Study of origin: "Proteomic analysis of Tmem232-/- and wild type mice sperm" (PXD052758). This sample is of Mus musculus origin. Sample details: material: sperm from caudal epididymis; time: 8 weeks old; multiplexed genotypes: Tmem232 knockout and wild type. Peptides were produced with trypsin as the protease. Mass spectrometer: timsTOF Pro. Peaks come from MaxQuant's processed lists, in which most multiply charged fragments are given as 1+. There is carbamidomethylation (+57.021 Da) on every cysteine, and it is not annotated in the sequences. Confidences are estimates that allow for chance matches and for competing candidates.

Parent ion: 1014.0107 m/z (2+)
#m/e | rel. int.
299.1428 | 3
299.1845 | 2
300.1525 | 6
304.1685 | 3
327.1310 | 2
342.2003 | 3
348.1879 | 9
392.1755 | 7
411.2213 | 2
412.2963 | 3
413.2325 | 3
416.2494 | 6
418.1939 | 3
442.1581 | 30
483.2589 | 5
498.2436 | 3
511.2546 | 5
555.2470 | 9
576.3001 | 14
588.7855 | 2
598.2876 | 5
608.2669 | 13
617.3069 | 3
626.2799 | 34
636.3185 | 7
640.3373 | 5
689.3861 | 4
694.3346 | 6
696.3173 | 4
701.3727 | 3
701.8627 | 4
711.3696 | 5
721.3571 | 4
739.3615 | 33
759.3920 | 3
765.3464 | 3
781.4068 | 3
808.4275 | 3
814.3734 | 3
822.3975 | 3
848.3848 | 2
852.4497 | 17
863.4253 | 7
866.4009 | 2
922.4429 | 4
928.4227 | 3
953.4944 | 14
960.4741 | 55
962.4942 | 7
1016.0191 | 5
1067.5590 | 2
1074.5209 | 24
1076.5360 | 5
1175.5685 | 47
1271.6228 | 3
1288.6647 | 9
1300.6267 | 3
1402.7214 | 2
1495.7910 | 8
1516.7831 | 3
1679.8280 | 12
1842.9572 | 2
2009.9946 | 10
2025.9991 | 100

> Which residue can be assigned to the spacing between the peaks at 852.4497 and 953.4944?
The peaks are 101.0447 apart, matching threonine (T) with residue mass 101.0477.

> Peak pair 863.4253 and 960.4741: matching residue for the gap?
Gap 97.0488: proline (P), residue mass 97.0528.

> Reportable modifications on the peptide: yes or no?
No, none to report.

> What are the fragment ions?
{"internal YY": 327.1310, "internal DLI": 342.2003, "b3": 348.1879, "y3": 411.2213, "internal YYD": 442.1581, "a4": 483.2589, "b4": 511.2546, "internal LYYD": 555.2470, "a5": 598.2876, "b5-18": 608.2669, "y5-18": 617.3069, "b5": 626.2799, "y11-17(2+)": 636.3185, "y12(2+)": 701.3727, "a6": 711.3696, "b6-18": 721.3571, "b6": 739.3615, "b7": 852.4497, "y7": 863.4253, "b8": 953.4944, "y8": 960.4741, "b9": 1067.5590, "y9": 1074.5209, "y10": 1175.5685, "y11-17": 1271.6228, "y11": 1288.6647, "y13": 1516.7831, "y14": 1679.8280}

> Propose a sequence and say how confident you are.
1. ALYYDLITNPDIHSTYK (99%)

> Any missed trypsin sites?
The peptide contains none.

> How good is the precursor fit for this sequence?
The calculated m/z is 1014.0097, so the error is +1.0 ppm.

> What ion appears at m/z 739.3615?
The identity of the m/z 739.3615 peak is b6: the first 6 residues (ALYYDL), charge 1+.